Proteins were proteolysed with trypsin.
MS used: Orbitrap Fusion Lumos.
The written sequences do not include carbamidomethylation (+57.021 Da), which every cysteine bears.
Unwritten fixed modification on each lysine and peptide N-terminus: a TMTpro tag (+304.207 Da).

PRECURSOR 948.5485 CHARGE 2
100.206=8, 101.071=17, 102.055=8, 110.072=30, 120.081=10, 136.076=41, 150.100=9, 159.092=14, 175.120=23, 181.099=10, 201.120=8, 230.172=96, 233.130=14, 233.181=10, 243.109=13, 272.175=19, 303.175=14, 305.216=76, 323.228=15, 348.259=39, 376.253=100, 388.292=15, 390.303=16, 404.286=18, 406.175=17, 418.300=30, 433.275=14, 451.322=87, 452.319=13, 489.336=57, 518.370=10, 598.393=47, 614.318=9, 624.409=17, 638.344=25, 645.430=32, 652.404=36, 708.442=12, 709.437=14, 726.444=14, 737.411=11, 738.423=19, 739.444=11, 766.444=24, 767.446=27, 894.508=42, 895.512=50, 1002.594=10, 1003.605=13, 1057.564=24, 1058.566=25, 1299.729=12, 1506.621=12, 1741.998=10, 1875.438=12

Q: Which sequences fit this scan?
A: ALYNQYLQFK - very high, 99%

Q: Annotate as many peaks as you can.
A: 376.253 = b1, 451.322 = y1, 305.216 = intact tag, 489.336 = b2, 598.393 = y2, 894.508 = b5, 136.076 = imm. Y, 348.259 = a1, 652.404 = b3, 1058.566 = b6 13C, 1057.564 = b6, 766.444 = b4, 406.175 = int(YNQ), 101.071 = imm. Q, 624.409 = a3, 726.444 = y3, 1003.605 = y5 13C, 243.109 = int(NQ), 708.442 = y3-H2O, 1002.594 = y5, 120.081 = imm. F

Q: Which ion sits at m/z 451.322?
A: The ion at m/z 451.322 is y1, corresponding to the last residue (K), charge 1+.